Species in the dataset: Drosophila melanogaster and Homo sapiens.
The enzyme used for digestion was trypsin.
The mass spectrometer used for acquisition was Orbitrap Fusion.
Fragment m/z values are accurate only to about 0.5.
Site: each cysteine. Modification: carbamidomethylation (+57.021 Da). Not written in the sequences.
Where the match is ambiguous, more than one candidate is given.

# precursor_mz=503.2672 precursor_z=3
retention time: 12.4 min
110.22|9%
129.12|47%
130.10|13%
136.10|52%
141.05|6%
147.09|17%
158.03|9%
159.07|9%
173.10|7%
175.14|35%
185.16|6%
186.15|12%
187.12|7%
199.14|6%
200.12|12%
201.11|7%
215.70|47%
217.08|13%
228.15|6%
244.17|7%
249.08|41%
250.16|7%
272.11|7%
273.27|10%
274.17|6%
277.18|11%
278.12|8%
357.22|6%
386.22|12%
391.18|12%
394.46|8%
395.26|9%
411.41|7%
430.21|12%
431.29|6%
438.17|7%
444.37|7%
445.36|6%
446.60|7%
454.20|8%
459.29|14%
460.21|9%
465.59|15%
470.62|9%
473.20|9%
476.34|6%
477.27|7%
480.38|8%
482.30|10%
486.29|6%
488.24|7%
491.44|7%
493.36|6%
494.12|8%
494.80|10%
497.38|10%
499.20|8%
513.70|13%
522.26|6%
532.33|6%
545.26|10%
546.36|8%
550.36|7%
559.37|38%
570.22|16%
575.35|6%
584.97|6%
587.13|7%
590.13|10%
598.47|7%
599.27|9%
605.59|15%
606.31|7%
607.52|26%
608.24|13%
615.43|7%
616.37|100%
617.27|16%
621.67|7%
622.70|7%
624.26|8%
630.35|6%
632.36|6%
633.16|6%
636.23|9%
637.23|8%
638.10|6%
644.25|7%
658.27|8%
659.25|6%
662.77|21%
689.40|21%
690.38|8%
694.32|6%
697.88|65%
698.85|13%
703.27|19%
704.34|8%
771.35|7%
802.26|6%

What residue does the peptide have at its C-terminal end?
The residue is arginine (R).

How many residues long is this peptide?
A total of 12 residues.

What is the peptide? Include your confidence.
LYNLSKEDDVRR (confident)

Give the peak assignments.
136.10 = immonium Y, 175.14 = y1, 215.70 = y3^2, 249.08 = a2, 273.27 = y4^2, 277.18 = b2, 391.18 = b3, 395.26 = y6^2, 430.21 = y3, 459.29 = y7^2, 482.30 = b8^2, 497.38 = precursor-18^3, 545.26 = y4, 559.37 = y9^2, 616.37 = y10^2, 697.88 = y11^2